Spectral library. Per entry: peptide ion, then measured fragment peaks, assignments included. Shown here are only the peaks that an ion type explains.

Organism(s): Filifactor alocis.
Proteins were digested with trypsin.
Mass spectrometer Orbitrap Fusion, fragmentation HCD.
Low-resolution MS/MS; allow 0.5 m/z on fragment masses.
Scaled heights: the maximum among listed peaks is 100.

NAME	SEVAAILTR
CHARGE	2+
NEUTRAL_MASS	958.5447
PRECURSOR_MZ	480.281
ProductMz | Rel. Int. (%) | annotation
157.1 | 12 | y1-H2O
175.1 | 21 | y1
189.1 | 58 | a2
199.0 | 4 | b2-H2O
217.1 | 90 | b2
276.1 | 4 | y2
288.1 | 4 | a3
316.1 | 26 | b3
369.2 | 4 | b4-H2O
387.2 | 8 | b4
389.2 | 19 | y3
458.2 | 4 | b5
471.4 | 8 | precursor-H2O(2+)
502.3 | 28 | y4
503.3 | 11 | y4 iso1
573.3 | 46 | y5
574.4 | 17 | y5 iso1
644.4 | 100 | y6
645.3 | 32 | y6 iso1
743.4 | 60 | y7
744.3 | 29 | y7 iso1
$$$$
Match confidence: firm

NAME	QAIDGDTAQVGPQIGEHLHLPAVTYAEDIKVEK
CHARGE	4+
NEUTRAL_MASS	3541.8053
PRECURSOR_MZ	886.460
ProductMz | Rel. Int. (%) | annotation
172.1 | 17 | a2
200.1 | 37 | b2
313.2 | 32 | b3
375.2 | 13 | y3
410.3 | 11 | b4-H2O
647.9 | 17 | y11(2+)
684.3 | 17 | b7-NH3
830.1 | 58 | y22(3+)
848.8 | 70 | y23(3+)
860.2 | 32 | y7
931.4 | 23 | y8
948.4 | 30 | y26(3+)
1020.5 | 17 | y28(3+)
1038.5 | 14 | b11-H2O
1039.5 | 26 | b11-NH3 or y29(3+)
1041.0 | 11 | b20(2+)
1075.1 | 38 | y19(2+)
1076.6 | 12 | y9-H2O
1077.8 | 41 | y30(3+)
1094.3 | 23 | y9
1095.4 | 14 | y9 iso1
1131.7 | 12 | y20(2+)
1195.5 | 26 | y10 or y21(2+)
1244.2 | 48 | y22(2+)
1272.8 | 100 | y23(2+)
1322.4 | 43 | y24(2+)
1462.7 | 37 | y13
1463.7 | 14 | y13 iso1
$$$$
Match confidence: firm

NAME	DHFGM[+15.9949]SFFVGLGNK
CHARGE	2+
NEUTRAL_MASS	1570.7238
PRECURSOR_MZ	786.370
ProductMz | Rel. Int. (%) | annotation
147.2 | 42 | y1
253.1 | 100 | b2
261.1 | 28 | y2
318.1 | 31 | y3
400.2 | 28 | b3
470.2 | 23 | y5-H2O
660.4 | 14 | y12(2+)
734.3 | 28 | y7
968.4 | 56 | y9
1115.4 | 40 | y10
1172.4 | 45 | y11
1319.5 | 37 | y12
1320.6 | 26 | y12 iso1
$$$$
Match confidence: firm